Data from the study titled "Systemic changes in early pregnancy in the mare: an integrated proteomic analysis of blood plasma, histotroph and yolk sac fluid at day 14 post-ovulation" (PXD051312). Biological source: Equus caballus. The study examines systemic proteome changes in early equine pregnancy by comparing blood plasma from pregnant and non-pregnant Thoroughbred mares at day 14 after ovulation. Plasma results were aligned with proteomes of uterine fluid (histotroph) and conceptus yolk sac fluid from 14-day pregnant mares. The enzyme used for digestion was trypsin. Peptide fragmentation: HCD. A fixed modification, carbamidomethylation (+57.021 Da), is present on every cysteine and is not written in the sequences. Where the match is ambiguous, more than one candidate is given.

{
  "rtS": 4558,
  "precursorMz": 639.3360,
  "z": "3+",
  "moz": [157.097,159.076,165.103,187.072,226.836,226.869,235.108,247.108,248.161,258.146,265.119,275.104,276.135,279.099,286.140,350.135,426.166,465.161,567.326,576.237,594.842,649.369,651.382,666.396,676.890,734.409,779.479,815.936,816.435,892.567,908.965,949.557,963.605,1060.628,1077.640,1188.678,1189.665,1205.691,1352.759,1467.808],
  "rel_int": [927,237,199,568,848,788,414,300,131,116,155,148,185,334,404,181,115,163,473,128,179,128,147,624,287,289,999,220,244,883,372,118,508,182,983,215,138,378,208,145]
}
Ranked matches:
1) VGEYDFQNALIVRYTK, probability 99%
Formula: C88H134N22O26
Precursor mass error: +1.2 ppm
Intensity explained: 79%
Bonds covered: 13 of 15
Order taken from the database: R13-Y14, T15-K16
Labelled peaks:
- b2, 157.097
- internal-GE-CO, 159.076
- internal-GE, 187.072
- internal-YT-H2O, 247.108
- y2, 248.161
- a3, 258.146
- internal-YT, 265.119
- internal-FQ, 276.135
- internal-YD, 279.099
- b3, 286.140
- internal-GEY, 350.135
- internal-YDF, 426.166
- internal-GEYD, 465.161
- y4, 567.326
- y10-NH3(2+), 594.842
- y5-NH3, 649.369
- y5, 666.396
- y11(2+), 676.890
- y12(2+), 734.409
- y6, 779.479
- y13(2+), 815.936
- y13(2+) iso1, 816.435
- y7, 892.567
- y15(2+), 908.965
- y8, 963.605
- y9-NH3, 1060.628
- y9, 1077.640
- y10-NH3, 1188.678
- y10, 1205.691
- y11, 1352.759
- y12, 1467.808